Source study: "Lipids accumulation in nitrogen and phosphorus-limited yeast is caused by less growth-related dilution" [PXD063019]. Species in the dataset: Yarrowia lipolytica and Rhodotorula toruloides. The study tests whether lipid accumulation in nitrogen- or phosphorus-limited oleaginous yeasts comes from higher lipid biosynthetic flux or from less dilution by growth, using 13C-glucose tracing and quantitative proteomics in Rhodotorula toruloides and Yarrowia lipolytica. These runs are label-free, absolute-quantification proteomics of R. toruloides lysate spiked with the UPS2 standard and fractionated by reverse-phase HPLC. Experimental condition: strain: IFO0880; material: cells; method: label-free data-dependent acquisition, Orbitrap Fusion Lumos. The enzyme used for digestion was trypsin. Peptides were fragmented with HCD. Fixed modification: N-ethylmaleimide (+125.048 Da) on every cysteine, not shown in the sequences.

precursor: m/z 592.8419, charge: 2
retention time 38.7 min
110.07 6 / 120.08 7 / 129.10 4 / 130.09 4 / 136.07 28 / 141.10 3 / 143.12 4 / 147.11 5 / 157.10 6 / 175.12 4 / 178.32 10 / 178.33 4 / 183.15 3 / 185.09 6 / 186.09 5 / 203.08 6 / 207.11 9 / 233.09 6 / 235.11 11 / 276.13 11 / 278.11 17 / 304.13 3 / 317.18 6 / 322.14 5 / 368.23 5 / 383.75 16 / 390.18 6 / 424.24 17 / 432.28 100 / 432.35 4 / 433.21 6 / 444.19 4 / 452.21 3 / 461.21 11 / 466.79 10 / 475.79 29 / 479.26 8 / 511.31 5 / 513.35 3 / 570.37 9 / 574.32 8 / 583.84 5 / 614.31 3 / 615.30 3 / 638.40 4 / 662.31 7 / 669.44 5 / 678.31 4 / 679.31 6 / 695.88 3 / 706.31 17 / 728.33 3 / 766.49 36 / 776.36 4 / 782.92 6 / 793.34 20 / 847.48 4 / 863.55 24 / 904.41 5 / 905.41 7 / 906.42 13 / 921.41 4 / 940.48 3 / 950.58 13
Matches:
1. YASPPVGPLRK (99%)
Modified residues: none; Chemical formula: C55H89N15O14; Theoretical neutral mass: 1183.6713 Da; Cleavages seen: 8 of 10; From protein: Putative N6-adenine methyltransferase-domain containing protein (FGENESH: predicted gene_10.313, A0A0K3CMB5); Position in protein: 219-229; Species: Rhodotorula toruloides; Order not shown by the fragments: P8-R10
Fragment assignments:
110.07 6 = unknown / 120.08 7 = unknown / 129.10 4 = y1-H2O / 130.09 4 = y1-NH3 / 136.07 28 = imm(Y) / 141.10 3 = unknown / 143.12 4 = unknown / 147.11 5 = y1 / 157.10 6 = int VG / 175.12 4 = unknown / 178.32 10 = unknown / 178.33 4 = unknown / 183.15 3 = unknown / 185.09 6 = int SP / 186.09 5 = unknown / 203.08 6 = unknown / 207.11 9 = a2 / 233.09 6 = unknown / 235.11 11 = b2 / 276.13 11 = unknown / 278.11 17 = unknown / 304.13 3 = b3-H2O / 317.18 6 = unknown / 322.14 5 = b3 / 368.23 5 = unknown / 383.75 16 = y7 2+ / 390.18 6 = unknown / 424.24 17 = unknown / 432.28 100 = y8 2+ / 432.35 4 = unknown / 433.21 6 = unknown / 444.19 4 = unknown / 452.21 3 = unknown / 461.21 11 = unknown / 466.79 10 = y9-H2O 2+ / 475.79 29 = y9 2+ / 479.26 8 = unknown / 511.31 5 = y10 2+ / 513.35 3 = y4 / 570.37 9 = y5 / 574.32 8 = unknown / 583.84 5 = prec-H2O 2+ / 614.31 3 = unknown / 615.30 3 = b6 / 638.40 4 = unknown / 662.31 7 = unknown / 669.44 5 = y6 / 678.31 4 = unknown / 679.31 6 = unknown / 695.88 3 = unknown / 706.31 17 = unknown / 728.33 3 = unknown / 766.49 36 = y7 / 776.36 4 = unknown / 782.92 6 = unknown / 793.34 20 = unknown / 847.48 4 = unknown / 863.55 24 = y8 / 904.41 5 = unknown / 905.41 7 = unknown / 906.42 13 = unknown / 921.41 4 = unknown / 940.48 3 = unknown / 950.58 13 = y9